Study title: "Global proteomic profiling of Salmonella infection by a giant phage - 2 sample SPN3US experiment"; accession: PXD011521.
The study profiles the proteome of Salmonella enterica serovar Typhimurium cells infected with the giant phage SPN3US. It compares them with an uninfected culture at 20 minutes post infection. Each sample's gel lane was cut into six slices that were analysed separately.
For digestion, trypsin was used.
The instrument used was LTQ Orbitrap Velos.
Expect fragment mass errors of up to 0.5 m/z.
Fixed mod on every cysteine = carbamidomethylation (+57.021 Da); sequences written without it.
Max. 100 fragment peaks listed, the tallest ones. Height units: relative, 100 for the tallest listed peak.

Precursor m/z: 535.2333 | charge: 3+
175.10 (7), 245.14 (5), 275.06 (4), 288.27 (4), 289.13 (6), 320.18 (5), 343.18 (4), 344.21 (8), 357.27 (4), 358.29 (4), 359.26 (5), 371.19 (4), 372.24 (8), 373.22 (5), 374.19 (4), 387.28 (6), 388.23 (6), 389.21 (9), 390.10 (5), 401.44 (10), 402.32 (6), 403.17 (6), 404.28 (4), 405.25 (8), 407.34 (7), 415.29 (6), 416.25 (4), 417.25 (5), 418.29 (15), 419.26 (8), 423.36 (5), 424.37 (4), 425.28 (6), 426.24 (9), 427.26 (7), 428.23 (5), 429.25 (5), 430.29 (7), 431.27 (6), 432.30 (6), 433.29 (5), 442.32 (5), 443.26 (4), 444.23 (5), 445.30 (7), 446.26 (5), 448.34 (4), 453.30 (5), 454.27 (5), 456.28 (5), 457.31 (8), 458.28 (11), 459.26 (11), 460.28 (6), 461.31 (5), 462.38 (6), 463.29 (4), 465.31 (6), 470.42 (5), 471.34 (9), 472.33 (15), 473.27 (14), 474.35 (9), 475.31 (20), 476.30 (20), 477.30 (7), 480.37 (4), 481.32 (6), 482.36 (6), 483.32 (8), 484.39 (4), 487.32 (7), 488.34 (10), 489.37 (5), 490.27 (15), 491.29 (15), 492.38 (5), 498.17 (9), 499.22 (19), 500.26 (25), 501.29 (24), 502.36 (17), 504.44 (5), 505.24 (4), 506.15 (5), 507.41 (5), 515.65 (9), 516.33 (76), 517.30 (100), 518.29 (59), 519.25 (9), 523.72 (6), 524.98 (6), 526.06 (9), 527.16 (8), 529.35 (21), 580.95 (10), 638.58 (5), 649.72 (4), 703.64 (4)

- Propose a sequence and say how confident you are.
  QAEDENDREVEGGR (confidence 0.99)

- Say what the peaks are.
  175.10 -> y(1); 289.13 -> y(3); 418.29 -> y(4); 517.30 -> y(5); 516.33 -> y(9)++; 580.95 -> y(10)++; 444.23 -> b(4); 499.22 -> y(5)-H2O; 500.26 -> y(5)-NH3; 426.24 -> b(4)-H2O or y(11)+++; 529.35 -> p-H2O+++

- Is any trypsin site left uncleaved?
  Number missed: 1, directly after R8.

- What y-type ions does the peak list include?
  y1, y3, y4, y5, y9 and y10.